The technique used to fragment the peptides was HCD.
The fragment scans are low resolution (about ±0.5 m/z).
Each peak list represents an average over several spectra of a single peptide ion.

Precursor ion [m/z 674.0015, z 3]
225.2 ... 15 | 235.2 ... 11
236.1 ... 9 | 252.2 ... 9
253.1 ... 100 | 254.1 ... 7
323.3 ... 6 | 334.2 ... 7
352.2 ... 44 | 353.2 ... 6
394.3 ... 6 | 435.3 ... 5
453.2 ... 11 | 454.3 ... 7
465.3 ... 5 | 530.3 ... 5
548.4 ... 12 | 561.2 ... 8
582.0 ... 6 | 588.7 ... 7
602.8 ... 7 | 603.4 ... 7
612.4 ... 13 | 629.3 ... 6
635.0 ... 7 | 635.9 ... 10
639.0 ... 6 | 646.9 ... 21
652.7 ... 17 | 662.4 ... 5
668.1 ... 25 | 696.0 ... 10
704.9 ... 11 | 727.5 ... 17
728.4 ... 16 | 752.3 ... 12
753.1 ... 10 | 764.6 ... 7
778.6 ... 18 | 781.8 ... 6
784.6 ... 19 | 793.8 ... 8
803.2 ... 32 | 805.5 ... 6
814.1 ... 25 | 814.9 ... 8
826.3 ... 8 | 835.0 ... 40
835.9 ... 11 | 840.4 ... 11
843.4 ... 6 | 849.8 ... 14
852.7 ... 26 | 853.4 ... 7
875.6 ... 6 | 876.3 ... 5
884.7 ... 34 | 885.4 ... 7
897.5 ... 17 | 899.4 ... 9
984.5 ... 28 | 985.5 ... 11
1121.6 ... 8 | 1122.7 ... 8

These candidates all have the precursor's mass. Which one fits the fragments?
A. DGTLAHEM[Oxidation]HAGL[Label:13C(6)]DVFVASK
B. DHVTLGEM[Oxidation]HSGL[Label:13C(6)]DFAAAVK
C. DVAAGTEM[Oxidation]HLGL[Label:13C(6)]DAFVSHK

The answer is B.

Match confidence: near certain
Assigned peaks:
a2+	225.2
b2-H2O+	235.2
b2+	253.1
b3-H2O+	334.2
b3+	352.2
b3+ iso1	353.2
b4+	453.2
y11++	561.2
y12++	635.0
y18+++	635.9
p-H2O+++	668.1
b7+	752.3
y15++	784.6
y16++	835.0
y8+	840.4
b16-H2O++	843.4
b16++	852.7
y17-H2O++	875.6
y17++	884.7
y9+	897.5
b8+	899.4
y10+	984.5
y10+ iso1	985.5
y11+	1121.6
y11+ iso1	1122.7